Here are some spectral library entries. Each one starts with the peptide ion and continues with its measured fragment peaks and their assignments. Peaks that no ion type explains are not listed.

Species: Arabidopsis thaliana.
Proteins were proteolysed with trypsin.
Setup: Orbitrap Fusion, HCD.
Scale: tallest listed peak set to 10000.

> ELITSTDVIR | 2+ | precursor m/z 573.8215
[86.097,7402] immonium L/I
[175.122,1151] y(1)
[215.142,5420] a(2)
[225.127,792] b(2)-H2O
[243.138,3472] b(2)
[288.207,341] y(2)
[387.278,994] y(3)
[439.258,621] b(4)-H2O
[502.306,725] y(4)
[603.357,1558] y(5)
[690.390,4741] y(6)
[791.440,10000] y(7)
[904.524,4031] y(8)
Confidence: 0.99

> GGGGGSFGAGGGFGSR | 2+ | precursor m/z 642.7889
[120.080,1064] immonium F
[172.070,794] b(3)
[175.118,650] y(1)
[184.071,918] int GGS-H2O
[201.097,721] a(4)
[202.081,382] int GGS
[229.092,1053] b(4)
[258.119,472] a(5)
[259.103,491] int GGGS
[286.115,1350] b(5)
[319.171,1133] y(3)
[355.135,2883] b(6)-H2O
[373.146,818] b(6)
[466.240,414] y(4)
[502.203,1343] b(7)-H2O
[520.228,385] y(12)-NH3^2
[523.262,778] y(5)
[559.229,432] b(8)-H2O
[577.257,456] y(14)-NH3^2
[580.283,1445] y(6)
[630.262,668] b(9)-H2O
[637.305,7170] y(7)
[708.341,3103] y(8)
[765.362,10000] y(9)
[912.431,2932] y(10)
[999.462,647] y(11)
Confidence: 0.99

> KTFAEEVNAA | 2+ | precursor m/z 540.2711
[84.044,507] immonium E-H2O
[84.081,3572] immonium K-NH3
[87.055,3230] immonium N
[90.055,1091] y(1)
[102.055,1076] immonium E
[120.081,760] immonium F
[158.092,1825] int NA-CO
[161.092,5220] y(2)
[186.087,2563] int NA
[201.087,710] int AE
[214.119,1772] int VN
[219.113,519] int FA
[230.150,727] b(2)
[241.082,621] int EE-H2O
[258.108,1218] y(3)-NH3
[259.093,602] int EE
[275.136,986] y(3)
[320.161,450] int TFA
[325.150,714] int EVN-H2O
[330.130,902] int AEE
[343.161,486] int EVN
[348.155,575] int FAE
[353.674,443] b(6)^2
[357.177,742] y(4)-NH3
[377.218,958] b(3)
[429.199,433] int AEEV
[448.255,1561] b(4)
[449.202,486] int TFAE
[477.197,1134] int FAEE
[495.747,1136] b(9)^2
[559.285,816] b(5)-H2O
[577.297,3220] b(5)
[678.344,670] a(6)
[688.328,1781] b(6)-H2O
[706.340,10000] b(6)
[777.410,1261] a(7)
[787.396,1799] b(7)-H2O
[805.407,6772] b(7)
[901.441,492] b(8)-H2O
[902.422,1423] b(8)-NH3
[919.448,5586] b(8)
[990.484,427] b(9)
Confidence: 0.99

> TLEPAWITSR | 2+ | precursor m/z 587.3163
[86.096,1132] immonium L/I
[102.055,292] immonium E
[141.102,415] int PA-CO
[159.091,2073] immonium W
[169.097,649] int PA
[175.119,647] y(1)
[187.144,9727] a(2)
[197.129,267] b(2)-H2O
[215.139,4922] b(2)
[243.133,438] int LE
[258.122,311] int AW
[262.153,374] y(2)
[344.181,745] b(3)
[355.178,432] int PAW
[363.199,1294] y(3)
[415.729,1409] y(7)^2
[476.282,2010] y(4)
[578.310,285] prec-H2O^2
[662.360,2091] y(5)
[733.396,1390] y(6)
[813.431,231] y(7)-NH3
[830.450,10000] y(7)
[941.478,662] y(8)-H2O
[959.490,3218] y(8)
Confidence: 0.99